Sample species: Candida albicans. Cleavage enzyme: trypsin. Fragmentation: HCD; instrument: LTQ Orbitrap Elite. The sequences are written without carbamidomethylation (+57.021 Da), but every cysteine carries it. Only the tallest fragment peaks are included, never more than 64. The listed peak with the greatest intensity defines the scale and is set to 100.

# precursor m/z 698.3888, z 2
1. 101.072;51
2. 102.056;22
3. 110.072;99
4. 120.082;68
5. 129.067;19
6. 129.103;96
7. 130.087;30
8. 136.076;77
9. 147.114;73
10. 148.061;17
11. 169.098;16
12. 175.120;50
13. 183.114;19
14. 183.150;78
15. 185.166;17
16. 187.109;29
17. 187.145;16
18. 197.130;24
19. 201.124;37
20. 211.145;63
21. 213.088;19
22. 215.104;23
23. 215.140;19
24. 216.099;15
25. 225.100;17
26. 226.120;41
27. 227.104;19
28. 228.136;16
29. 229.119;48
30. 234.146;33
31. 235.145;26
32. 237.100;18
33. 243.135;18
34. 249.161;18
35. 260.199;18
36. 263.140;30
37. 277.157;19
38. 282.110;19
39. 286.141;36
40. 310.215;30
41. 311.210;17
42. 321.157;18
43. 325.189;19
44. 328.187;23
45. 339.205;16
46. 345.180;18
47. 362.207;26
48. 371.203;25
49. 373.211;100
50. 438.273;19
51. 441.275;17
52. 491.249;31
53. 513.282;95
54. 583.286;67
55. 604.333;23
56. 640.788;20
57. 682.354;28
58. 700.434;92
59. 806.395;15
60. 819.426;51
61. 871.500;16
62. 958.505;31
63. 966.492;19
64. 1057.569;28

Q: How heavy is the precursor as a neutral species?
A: Taking the proton mass 1.00728 off the m/z and then multiplying by 2 gives 1394.763 Da.

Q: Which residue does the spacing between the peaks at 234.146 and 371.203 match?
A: Gap of 137.057 observed, consistent with residue mass 137.059 for histidine (H).

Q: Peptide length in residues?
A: 13 amino acid residues.

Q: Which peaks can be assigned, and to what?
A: a2 (101.072) | imm. H (110.072) | b2 (129.067) | y1-H2O (129.103) | y1-NH3 (130.087) | imm. Y (136.076) | y1 (147.114) | b3 (226.120) | y2 (234.146) | int PIV (310.215) | a4 (311.210) | b4 (339.205) | y3 (371.203) | b5 (438.273) | y5 (583.286) | y6 (682.354) | y8 (958.505) | y9 (1057.569)

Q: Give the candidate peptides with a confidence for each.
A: GAPIVYIVPDHSK
P(correct): 99%
Likely also present: LDNSFSQLEQSK (2+, m/z 698.34): b2 (229.119) | y3 (362.207) | y4 (491.249) | y5 (604.333) | y7 (819.426) | y8 (966.492)